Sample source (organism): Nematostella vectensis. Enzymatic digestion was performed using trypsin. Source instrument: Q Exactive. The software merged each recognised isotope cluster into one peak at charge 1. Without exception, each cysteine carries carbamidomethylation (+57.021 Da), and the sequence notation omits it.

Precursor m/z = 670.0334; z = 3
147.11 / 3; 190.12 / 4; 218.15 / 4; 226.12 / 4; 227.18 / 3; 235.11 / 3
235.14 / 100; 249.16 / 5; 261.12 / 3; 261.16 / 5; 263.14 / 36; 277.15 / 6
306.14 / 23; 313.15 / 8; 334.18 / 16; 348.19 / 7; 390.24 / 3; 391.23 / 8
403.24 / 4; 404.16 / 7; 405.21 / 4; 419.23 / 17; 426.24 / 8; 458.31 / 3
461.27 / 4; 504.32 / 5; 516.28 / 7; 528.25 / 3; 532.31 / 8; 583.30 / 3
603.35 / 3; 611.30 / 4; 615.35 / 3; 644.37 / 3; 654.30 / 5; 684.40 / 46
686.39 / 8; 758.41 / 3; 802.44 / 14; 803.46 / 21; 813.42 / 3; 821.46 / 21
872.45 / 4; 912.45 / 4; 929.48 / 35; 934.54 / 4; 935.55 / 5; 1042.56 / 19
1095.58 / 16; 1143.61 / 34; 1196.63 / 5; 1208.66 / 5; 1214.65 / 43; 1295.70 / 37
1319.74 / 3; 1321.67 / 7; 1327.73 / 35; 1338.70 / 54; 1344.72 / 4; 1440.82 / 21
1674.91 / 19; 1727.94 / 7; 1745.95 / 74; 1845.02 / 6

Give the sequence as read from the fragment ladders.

In neutral form, the 3+ precursor at m/z 670.0334 has a mass of 2007.078 Da.

Stepping through the y ions from the C-terminus, beginning from water plus a proton (19.018):
y1 147.11: +128.09 = K
y2 218.15: +71.04 = A
y? 516.28: +298.13 = a gap, not read here
y? 644.37: +128.09 = K
y? 758.41: +114.04 = N
y? 872.45: +114.04 = N
y? 929.48: +57.03 = G
y? 1042.56: +113.08 = L/I
y? 1143.61: +101.05 = T
y? 1214.65: +71.04 = A
y? 1327.73: +113.08 = L/I
y? 1440.82: +113.09 = L/I
y? 1674.91: +234.09 = a gap that may be A + Y, or F + S (this step gives no order)
y? 1745.95: +71.04 = A
y? 1845.02: +99.07 = V
Subtracting the last y ion from MH+: 163.07 = Y

b series, reading in from the N-terminus, initial value a proton (1.007):
b2 263.14: +262.13 = a gap that may be V + Y (this step gives no order)
b3 334.18: +71.04 = A
b4 405.21: +71.03 = A

Joining the ladders at b 405.21 and y 1440.82: 163.06 = Y

Reading, N- to C-terminus: YVAAYLLATLGNNK[298.13]AK (unresolved stretches are given as masses). Read L as L or I.

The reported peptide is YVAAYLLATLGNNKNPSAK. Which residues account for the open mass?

The gap of 298.13 is NPS, calculated 298.128.
The peptide's calculated mass is 2007.079 Da.

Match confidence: 99%
Ions assigned:
147.11,y1
218.15,y2
227.18,int(LL)
235.14,a2
249.16,int(YL-CO)
263.14,b2
277.15,int(YL)
306.14,int(AAY)
334.18,b3
348.19,int(AYL)
390.24,int(YLL)
405.21,b4
419.23,int(AAYL)
461.27,int(AYLL)
516.28,y5
644.37,y6
758.41,y7
802.44,y15++
872.45,y8
912.45,y9-NH3
929.48,y9
1042.56,y10
1143.61,y11
1196.63,y12-H2O
1214.65,y12
1327.73,y13
1440.82,y14
1674.91,y16
1727.94,y17-H2O
1745.95,y17
1845.02,y18